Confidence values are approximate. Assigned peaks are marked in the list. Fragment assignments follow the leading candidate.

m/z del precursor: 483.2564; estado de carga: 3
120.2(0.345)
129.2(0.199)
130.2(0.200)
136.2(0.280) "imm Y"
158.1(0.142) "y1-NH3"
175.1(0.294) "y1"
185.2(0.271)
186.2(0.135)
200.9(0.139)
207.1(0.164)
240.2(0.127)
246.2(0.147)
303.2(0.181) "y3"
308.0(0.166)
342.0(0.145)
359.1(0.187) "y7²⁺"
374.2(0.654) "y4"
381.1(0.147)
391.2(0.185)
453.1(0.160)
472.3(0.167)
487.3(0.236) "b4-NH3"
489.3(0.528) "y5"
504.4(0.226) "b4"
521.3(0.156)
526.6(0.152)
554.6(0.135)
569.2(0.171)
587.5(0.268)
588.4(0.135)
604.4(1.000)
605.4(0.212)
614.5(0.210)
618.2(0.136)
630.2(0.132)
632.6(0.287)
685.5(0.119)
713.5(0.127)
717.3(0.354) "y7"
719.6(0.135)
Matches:
- QIYVQVIDDAAGR (near certain)
Elemental formula: C63H102N18O21 | Calculated mass: 1446.7467 Da | Bonds covered: 6 of 12 | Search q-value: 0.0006 | Species: Methylorubrum extorquens | Neutral mass: 1446.747 Da | Stretches of unproven order: Q1-V4, Q5-V6, I7-D8, A11-G12

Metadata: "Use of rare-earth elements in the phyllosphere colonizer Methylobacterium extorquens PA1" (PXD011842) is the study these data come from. The origin of the sample is Methylorubrum extorquens PA1. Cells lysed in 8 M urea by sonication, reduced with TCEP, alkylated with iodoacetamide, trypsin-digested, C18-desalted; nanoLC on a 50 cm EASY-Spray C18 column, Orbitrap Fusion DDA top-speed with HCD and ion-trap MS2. The sample: strain: PA1; material: bacterial cells. Proteins were proteolysed with trypsin. For these measurements the instrument was Orbitrap Fusion and fragmentation was done by HCD. Fragment m/z values are accurate only to about 0.5.